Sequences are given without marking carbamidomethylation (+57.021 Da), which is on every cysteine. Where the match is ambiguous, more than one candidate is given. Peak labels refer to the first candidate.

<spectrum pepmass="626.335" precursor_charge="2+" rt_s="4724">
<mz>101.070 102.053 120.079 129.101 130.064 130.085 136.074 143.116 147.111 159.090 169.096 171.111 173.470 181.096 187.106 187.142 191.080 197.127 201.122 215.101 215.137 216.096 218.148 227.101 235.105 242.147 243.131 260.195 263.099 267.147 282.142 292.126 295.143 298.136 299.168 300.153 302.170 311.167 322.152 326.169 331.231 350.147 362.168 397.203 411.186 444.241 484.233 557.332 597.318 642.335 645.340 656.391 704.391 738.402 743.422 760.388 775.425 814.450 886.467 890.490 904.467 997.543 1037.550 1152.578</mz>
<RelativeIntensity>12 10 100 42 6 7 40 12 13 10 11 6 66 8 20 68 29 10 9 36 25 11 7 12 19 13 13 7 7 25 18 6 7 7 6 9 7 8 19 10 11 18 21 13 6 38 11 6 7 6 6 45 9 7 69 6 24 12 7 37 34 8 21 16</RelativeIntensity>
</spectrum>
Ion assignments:
147.11,y1+
260.20,y2+
331.23,y3+
656.39,y6+
743.42,y7+
890.49,y8+
1037.55,y9+
1152.58,y10+
215.10,b2+
362.17,b3+
129.10,y1-H2O+
130.09,y1-NH3+
187.11,a2+
282.14,internal EVA-H2O
300.15,internal EVA
326.17,internal PEV
397.20,internal PEVA
102.05,imm E
120.08,imm F
Matches: {"VDFFSPEVAIK": "99%"}
PTMs: none | Molecular formula: C60H90N12O17 | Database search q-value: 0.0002 | Organism: Labeo rohita

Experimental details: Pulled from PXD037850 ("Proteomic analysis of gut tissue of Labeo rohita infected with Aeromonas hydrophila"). The sample is from Labeo rohita. Sample details: material: intestine tissue; treatment: vehicle (PBS injection); time: 48 hours post infection. The enzyme used for digestion was trypsin. Fragment spectra were generated by HCD and measured on Orbitrap Fusion.